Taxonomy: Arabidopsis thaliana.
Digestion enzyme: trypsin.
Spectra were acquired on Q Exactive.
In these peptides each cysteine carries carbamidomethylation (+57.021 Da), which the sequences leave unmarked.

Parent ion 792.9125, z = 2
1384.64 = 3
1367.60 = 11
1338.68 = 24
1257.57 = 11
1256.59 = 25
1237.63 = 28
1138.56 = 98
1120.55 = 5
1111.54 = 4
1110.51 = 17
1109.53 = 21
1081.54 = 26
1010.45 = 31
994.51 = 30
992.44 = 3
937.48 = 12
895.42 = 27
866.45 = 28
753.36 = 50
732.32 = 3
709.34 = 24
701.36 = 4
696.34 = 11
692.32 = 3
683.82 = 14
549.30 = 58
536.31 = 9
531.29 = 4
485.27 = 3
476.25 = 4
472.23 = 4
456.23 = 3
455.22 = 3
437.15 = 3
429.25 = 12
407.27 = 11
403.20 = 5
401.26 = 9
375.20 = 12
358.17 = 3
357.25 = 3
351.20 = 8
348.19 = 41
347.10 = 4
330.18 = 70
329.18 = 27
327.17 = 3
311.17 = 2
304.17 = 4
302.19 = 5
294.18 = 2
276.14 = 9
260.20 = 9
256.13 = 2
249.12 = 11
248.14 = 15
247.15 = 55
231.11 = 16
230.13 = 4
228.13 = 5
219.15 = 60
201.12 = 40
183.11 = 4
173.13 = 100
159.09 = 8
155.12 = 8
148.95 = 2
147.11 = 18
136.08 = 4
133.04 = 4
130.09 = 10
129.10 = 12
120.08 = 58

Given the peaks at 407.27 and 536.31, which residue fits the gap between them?
Gap: 129.04 | Match: glutamate (E) | Residue mass: 129.04

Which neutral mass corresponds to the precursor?
Using (m/z − 1.00728) × 2, the mass is 1583.810 Da.

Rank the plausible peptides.
VFTVGSGALGCEFLK
Estimated confidence: confident
Alternatives: none close

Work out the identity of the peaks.
immonium F = 120.08; y1-18 = 129.10; y1-17 = 130.09; immonium C(cam) = 133.04; y1 = 147.11; int. TV-28 = 173.13; int. TV-18 = 183.11; int. TV = 201.12; a2 = 219.15; int. FT-18 = 231.11; b2 = 247.15; int. FT = 249.12; y2 = 260.20; int. SGAL = 329.18; b3-18 = 330.18; int. GCE = 347.10; b3 = 348.19; y3 = 407.27; b4-18 = 429.25; int. CEF = 437.15; y4 = 536.31; y5 = 696.34; b8-18 = 701.36; y6 = 753.36; y7 = 866.45; y8 = 937.48; y9 = 994.51; y10 = 1081.54; y11-18 = 1120.55; y11 = 1138.56; y12 = 1237.63; y13 = 1338.68